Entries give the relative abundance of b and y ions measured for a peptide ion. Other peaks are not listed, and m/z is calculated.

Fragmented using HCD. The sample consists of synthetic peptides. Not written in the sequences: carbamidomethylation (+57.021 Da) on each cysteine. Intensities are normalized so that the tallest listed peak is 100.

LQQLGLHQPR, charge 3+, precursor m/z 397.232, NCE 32
175.119 48 y1
242.150 60 b2
269.148 65 y4²⁺
272.172 100 y2
325.690 12 y5²⁺
354.201 76 y6²⁺
370.208 12 b3
395.732 1 b7²⁺
400.230 78 y3
410.743 61 y7²⁺
474.772 23 y8²⁺
483.293 2 b4
508.288 1 b9²⁺
537.289 73 y4
538.802 19 y9²⁺
540.314 1 b5
650.373 13 y5
707.395 98 y6
820.479 40 y7
948.537 3 y8

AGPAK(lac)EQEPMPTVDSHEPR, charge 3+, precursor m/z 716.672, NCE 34
129.066 4 b2
175.119 20 y1
226.119 16 b3
272.172 42 y2
297.156 13 b4
313.156 3 y5²⁺
370.670 2 y6²⁺
401.214 6 y3
420.204 4 y7²⁺
442.211 3 b8²⁺
470.728 4 y8²⁺
497.272 15 b5
519.254 54 y9²⁺
538.273 11 y4
584.774 2 y10²⁺
625.305 31 y5
626.314 21 b6
633.301 7 y11²⁺
740.332 27 y6
754.373 6 b7
826.373 2 y14²⁺
839.401 22 y7
883.416 27 b8
940.448 19 y8
1037.501 100 y9
1111.509 7 b10
1168.542 8 y10
1265.594 25 y11
1394.637 2 y12

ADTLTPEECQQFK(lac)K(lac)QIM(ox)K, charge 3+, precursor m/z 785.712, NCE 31
147.113 47 y1
187.071 14 b2
288.119 29 b3
294.148 33 y2
407.232 18 y3
502.251 10 b5
535.291 9 y4
728.346 4 b7
735.407 20 y5
810.864 2 b13²⁺
814.395 100 y11²⁺
935.523 13 y6
1082.591 18 y7
1105.011 1 b17²⁺
1210.650 9 y8

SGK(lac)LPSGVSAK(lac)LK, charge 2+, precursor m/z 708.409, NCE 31
145.061 2 b2
147.113 33 y1
260.197 6 y2
345.177 100 b3
431.256 4 y8²⁺
458.261 23 b4
460.313 11 y3
479.782 9 y9²⁺
531.350 3 y4
536.324 1 y10²⁺
618.382 4 y5
699.367 9 b7
717.451 1 y6
774.472 1 y7
861.504 2 y8
958.557 87 y9
1071.641 13 y10

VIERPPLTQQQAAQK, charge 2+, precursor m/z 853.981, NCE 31
147.113 96 y1
213.160 37 b2
275.171 24 y2
346.208 100 y3
417.246 20 y4
498.303 85 b4
545.304 10 y5
581.833 28 b10²⁺
645.862 21 b11²⁺
673.363 6 y6
681.380 36 b12²⁺
747.905 16 y13²⁺
780.928 3 b14²⁺
805.493 22 b7
902.469 4 y8
906.541 12 b8
1112.606 11 y10
1162.658 18 b10
1209.659 27 y11
1290.716 25 b11
1361.754 20 b12
1432.791 24 b13
1494.802 6 y13

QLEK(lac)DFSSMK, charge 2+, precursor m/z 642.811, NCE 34
147.113 44 y1
242.150 12 b2
278.153 31 y2
365.185 36 y3
371.193 11 b3
417.206 2 b6²⁺
452.217 52 y4
457.718 10 y7²⁺
504.238 1 b8²⁺
578.781 2 y9²⁺
599.286 60 y5
714.313 100 y6
914.429 55 y7
1007.468 3 b8
1043.471 69 y8
1138.509 5 b9
1156.555 10 y9

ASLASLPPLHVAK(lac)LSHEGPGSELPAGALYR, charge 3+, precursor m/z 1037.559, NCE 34
159.076 5 b2
175.119 20 y1
272.160 34 b3
338.182 5 y2
343.198 11 b4
430.230 11 b5
543.314 4 b6
579.325 4 y5
747.415 49 y7
777.389 4 y15²⁺
860.499 14 y8
989.541 5 y9
1013.024 4 y19²⁺
1062.558 7 y20²⁺
1076.573 6 y10
1131.087 11 y21²⁺
1133.595 4 y11
1187.629 4 y22²⁺
1230.648 25 y12
1236.156 10 y23²⁺
1284.682 100 y24²⁺
1287.669 52 y13
1341.224 4 y25²⁺
1384.740 5 y26²⁺
1416.712 22 y14
1553.771 13 y15
1640.803 19 y16
1753.887 9 y17